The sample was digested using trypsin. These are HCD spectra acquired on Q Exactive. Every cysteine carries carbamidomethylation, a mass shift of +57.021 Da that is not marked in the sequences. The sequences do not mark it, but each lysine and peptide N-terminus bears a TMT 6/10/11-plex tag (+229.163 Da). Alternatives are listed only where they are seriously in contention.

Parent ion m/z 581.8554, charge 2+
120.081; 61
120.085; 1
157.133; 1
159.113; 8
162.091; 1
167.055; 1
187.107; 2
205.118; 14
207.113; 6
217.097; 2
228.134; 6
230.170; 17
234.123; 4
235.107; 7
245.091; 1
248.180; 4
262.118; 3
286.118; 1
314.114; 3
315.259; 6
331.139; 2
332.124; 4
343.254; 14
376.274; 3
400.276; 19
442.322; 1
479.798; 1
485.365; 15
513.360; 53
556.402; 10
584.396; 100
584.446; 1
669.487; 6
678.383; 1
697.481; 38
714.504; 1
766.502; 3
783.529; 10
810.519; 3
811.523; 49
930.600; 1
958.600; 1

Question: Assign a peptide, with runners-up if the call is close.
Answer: LGLALNFSV
Probability correct: 99%

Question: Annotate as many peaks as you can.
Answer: imm. F = 120.081, y2-18 = 187.107, y2 = 205.118, FS-28 internal = 207.113, FS-18 internal = 217.097, LN internal = 228.134, tag ion = 230.170, NF-28 internal = 234.123, FS internal = 235.107, NF internal = 262.118, a1 = 315.259, b1 = 343.254, b2 = 400.276, a3 = 485.365, b3 = 513.360, a4 = 556.402, b4 = 584.396, a5 = 669.487, b5 = 697.481, a6 = 783.529, b6 = 811.523, a7 = 930.600, b7 = 958.600

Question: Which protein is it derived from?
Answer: 14-3-3 protein eta (YWHAH, Q04917), residues 173 to 181 (not unique: other genes encoding it, 5).

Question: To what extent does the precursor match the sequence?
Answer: The calculated m/z is 581.8553, so the error is +0.2 ppm.

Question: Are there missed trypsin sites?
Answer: No missed cleavages.

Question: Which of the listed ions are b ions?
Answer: b1, b2, b3, b4, b5, b6 and b7.